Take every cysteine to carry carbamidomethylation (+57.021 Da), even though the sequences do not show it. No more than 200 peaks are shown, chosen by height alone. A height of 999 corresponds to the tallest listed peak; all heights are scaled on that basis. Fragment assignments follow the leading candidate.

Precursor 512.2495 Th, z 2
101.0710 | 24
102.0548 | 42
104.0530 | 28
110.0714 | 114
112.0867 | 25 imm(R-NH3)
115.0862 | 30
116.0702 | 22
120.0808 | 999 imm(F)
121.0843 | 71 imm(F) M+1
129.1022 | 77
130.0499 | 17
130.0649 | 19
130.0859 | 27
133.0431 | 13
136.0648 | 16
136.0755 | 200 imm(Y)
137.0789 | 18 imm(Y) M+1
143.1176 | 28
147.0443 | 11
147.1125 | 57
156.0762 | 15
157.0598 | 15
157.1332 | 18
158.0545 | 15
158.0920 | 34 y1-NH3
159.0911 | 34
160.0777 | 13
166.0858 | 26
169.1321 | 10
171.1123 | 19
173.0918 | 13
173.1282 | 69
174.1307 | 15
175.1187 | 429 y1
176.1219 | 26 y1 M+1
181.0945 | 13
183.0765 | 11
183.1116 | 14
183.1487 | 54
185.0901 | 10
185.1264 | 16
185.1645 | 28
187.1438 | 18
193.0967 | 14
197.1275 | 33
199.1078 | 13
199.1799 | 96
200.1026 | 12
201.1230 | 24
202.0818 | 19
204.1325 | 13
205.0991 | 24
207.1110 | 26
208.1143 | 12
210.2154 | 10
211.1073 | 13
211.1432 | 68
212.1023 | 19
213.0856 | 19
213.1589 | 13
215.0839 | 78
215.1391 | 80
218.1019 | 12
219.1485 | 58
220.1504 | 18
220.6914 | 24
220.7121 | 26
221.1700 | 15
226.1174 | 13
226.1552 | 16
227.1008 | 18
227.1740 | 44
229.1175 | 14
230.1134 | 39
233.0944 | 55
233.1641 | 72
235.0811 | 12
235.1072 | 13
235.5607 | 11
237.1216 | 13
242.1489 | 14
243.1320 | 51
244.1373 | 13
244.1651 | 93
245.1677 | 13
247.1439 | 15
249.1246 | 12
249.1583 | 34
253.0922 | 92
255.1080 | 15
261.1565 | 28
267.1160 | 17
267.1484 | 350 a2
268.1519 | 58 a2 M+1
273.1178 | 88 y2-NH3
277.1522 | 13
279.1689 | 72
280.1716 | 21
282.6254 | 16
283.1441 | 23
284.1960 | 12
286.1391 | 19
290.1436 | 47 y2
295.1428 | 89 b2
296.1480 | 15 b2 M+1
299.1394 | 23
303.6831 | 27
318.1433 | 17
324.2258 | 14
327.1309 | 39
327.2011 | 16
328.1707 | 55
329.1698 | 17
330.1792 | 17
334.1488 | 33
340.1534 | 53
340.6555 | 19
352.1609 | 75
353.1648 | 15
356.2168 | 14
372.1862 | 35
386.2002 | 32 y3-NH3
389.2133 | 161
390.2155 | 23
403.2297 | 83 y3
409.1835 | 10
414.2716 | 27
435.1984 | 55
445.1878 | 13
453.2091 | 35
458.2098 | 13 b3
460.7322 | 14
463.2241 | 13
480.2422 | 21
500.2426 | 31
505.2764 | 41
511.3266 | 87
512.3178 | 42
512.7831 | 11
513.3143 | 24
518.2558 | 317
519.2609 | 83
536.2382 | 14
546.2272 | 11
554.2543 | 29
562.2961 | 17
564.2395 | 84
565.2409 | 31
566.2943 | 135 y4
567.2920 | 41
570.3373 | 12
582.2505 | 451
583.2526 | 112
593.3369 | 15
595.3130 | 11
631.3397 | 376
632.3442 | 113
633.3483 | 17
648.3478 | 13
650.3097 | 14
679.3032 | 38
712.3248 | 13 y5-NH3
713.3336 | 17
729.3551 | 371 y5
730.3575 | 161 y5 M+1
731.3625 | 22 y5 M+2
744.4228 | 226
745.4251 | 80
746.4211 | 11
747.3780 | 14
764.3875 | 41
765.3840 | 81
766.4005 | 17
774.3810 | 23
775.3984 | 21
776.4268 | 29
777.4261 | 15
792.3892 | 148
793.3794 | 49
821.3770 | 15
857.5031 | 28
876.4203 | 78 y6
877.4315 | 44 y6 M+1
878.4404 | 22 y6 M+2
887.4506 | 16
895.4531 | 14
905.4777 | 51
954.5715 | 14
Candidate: FFYYLDR, probability 99%
PTMs: none
Formula: C52H66N10O12
Mass error: -1.7 ppm
Bonds covered: 6 of 6

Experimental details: This one is from Arabidopsis thaliana. Proteins were proteolysed with trypsin. The peptide ions were fragmented by HCD; the mass spectrometer was LTQ.